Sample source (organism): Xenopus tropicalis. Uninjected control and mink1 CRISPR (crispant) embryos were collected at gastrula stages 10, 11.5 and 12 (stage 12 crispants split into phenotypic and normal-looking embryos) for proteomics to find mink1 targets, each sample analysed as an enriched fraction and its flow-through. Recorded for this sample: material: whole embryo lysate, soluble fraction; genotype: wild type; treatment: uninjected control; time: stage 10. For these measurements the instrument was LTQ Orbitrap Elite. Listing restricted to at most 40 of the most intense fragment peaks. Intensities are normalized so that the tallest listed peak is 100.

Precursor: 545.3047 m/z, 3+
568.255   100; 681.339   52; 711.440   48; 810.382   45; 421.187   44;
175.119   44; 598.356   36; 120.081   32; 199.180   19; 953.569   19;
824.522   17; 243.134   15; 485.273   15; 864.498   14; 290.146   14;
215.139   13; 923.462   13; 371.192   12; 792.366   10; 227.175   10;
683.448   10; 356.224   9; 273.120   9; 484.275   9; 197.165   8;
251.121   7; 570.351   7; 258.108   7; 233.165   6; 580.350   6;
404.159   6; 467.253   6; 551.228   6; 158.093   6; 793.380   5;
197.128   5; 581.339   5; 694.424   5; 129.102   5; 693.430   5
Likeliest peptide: KVQEILLQ(deam)IFMDR, 0.99
Calculated monoisotopic mass: 1632.8909 Da; Precursor mass error: +0.8 ppm; Neutral mass: 1632.892 Da
Fragment matches: 568.255 [y4], 681.339 [y5], 711.440 [b6], 810.382 [y6], 421.187 [y3], 175.119 [y1], 598.356 [b5], 120.081 [imm F], 199.180 [int. IL-28], 953.569 [b8], 824.522 [b7], 243.134 [int. EI], 485.273 [b4], 290.146 [y2], 215.139 [int. EI-28], 923.462 [y7], 371.192 [int. QEI], 792.366 [y6-18], 227.175 [int. IL], 683.448 [a6], 356.224 [int. EIL], 273.120 [y2-17], 484.275 [int. QEIL], 258.108 [int. QE], 580.350 [b5-18], 404.159 [y3-17], 551.228 [y4-17], 158.093 [y1-17], 793.380 [y6-18 13C], 693.430 [b6-18]